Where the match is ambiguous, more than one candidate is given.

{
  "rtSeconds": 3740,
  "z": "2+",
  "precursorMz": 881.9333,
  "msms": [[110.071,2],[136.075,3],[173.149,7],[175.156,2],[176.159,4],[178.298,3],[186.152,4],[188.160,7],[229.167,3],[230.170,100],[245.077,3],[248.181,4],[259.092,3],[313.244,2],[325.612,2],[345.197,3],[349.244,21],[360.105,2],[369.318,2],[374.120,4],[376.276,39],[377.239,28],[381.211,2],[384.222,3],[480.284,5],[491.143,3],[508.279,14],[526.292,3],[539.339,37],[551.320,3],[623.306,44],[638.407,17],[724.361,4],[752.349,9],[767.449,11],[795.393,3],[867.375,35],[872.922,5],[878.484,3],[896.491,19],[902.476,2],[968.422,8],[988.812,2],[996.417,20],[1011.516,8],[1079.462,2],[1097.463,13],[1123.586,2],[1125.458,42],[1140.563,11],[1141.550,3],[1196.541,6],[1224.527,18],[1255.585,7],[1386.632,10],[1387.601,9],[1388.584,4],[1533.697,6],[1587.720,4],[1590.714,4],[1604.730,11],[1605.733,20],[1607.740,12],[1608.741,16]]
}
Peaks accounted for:
ion	m/z
Imm-Y	136.075
tag ion	230.170
internal DE	245.077
internal EE	259.092
a1	349.244
internal DED	360.105
internal EDE	374.120
y1	376.276
b1	377.239
a2	480.284
internal MDED	491.143
b2	508.279
y2	539.339
b3	623.306
y3	638.407
b4	752.349
y4	767.449
b5	867.375
p-H2O(2+)	872.922
y5-H2O	878.484
y5	896.491
a6	968.422
b6	996.417
y6	1011.516
a7	1097.463
b7	1125.458
y7	1140.563
a8	1196.541
b8	1224.527
y8	1255.585
y9	1386.632
b9	1387.601
Leading candidate: (+229.16)-FMDEDEEVYK(+229.16) [0.99]
PTMs: a TMT 6/10/11-plex tag on the N-terminus and a TMT 6/10/11-plex tag on K10
Intensity explained: 79%
Bond coverage: 9 of 9
Termini: one end was not made by the enzyme
Order taken from the database: none

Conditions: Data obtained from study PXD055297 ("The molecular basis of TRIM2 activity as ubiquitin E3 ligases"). The study covers Homo sapiens and Mus musculus. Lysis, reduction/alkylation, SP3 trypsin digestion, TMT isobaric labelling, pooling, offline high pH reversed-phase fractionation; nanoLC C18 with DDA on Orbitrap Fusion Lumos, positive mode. Experimental condition: method: TMT isobaric labelling, high pH reversed-phase fractionation, nanoLC-MS/MS DDA; fraction: fraction 7. The protein sample was treated with trypsin for digestion. The fragments were produced by HCD.